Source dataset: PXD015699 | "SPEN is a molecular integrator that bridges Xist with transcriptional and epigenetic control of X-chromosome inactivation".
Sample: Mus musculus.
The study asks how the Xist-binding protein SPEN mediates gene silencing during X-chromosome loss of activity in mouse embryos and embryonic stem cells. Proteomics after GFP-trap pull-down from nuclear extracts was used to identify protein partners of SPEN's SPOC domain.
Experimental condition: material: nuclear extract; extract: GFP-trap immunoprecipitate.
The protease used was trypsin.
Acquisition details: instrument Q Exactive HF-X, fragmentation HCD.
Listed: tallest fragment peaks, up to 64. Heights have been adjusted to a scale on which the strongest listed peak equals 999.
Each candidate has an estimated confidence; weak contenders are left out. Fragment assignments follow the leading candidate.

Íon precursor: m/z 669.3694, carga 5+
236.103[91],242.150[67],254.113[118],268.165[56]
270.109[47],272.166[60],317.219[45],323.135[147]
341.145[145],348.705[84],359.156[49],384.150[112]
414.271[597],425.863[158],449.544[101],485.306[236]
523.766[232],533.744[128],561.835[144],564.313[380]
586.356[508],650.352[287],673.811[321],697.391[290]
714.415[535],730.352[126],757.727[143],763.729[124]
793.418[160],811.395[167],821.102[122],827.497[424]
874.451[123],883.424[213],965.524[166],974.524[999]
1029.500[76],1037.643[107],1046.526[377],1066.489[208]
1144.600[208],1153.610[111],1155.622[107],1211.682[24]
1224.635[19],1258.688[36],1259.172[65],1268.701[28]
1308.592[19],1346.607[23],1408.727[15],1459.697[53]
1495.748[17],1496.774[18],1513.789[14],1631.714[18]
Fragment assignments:
317.219 → y3
414.271 → y4
485.306 → y5
586.356 → y6
714.415 → y7
827.497 → y8
1037.643 → y10
1211.682 → y12
272.166 → b3
793.418 → b8
697.391 → b13++
974.524 → b18++
1153.610 → b22++
1258.688 → b24++
1513.789 → b29++
348.705 → y7-H2O++
965.524 → b18-H2O++
1144.600 → b22-H2O++
242.150 → internal LQ
268.165 → internal PGI
359.156 → internal SAEA
Leading candidate: LSAEAAHLPHLRPLPESQPSSSPLLQTAPGIK
Estimated confidence: highly likely, 90%
Competing matches: none
Mods: none; Chemical formula: C149H244N42O45; Calculated monoisotopic mass: 3341.8096 Da; Error: +0.3 ppm; Explained intensity: 52%; Backbone bonds with an ion: 12 of 31; Protein: Nuclear receptor corepressor 2 (Ncor2, Q9WU42); Position in protein: 2051-2082; Stretches of unproven order: L1-A3, E4-L8, P9-P13, L14-Q18, P19-S20, P23-L24, G30-K32